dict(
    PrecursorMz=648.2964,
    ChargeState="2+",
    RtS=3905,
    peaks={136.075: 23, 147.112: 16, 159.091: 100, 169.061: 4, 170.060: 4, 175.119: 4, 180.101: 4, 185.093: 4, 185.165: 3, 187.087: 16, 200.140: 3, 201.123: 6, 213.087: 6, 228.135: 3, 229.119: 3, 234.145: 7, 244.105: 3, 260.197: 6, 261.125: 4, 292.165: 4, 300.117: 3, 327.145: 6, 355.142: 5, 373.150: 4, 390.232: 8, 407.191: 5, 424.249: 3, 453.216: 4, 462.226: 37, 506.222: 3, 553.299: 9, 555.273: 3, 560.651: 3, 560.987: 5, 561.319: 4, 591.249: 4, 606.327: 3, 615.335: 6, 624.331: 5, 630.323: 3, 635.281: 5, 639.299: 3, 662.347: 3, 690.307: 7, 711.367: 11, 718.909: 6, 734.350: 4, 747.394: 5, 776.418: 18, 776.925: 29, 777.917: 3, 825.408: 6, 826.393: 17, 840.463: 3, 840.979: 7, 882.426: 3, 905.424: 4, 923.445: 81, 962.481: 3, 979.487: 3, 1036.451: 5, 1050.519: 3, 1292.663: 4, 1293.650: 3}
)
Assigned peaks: {"y1 +K": 147.11, "y2 +S": 234.15, "y4 +GV": 390.23, "y5 +Y": 553.30, "y6 +A": 624.33, "y7 +S": 711.37, "y8 +D": 826.39, "y9 +P": 923.45, "y9++": 462.23, "y10++ +W": 555.27, "b3 +EGW": 373.15, "y6-H2O": 606.33, "y9-H2O": 905.42, "y9-H2O++": 453.22, "b2-H2O": 169.06, "b3-H2O": 355.14, "parent-H2O++": 639.30, "PD-CO internal": 185.09, "PD internal": 213.09, "PDS internal": 300.12, "YGVS internal": 407.19, "imm(Y)": 136.08, "imm(W)": 159.09}
Match: EGWPDSAYGVSK 99%
Elemental formula: C58H82N14O20; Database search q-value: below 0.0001

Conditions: Organism: Cricetulus griseus. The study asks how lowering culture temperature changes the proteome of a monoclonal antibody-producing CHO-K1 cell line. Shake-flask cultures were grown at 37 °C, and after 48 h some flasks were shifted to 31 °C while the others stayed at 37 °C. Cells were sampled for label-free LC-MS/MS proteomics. Conditions of this sample: strain: CHO-K1 (monoclonal antibody producing); material: cells; medium: SFM-II; treatment: 37 °C (no shift). Digest: trypsin. The spectra come from Orbitrap Eclipse, and fragmentation was by HCD.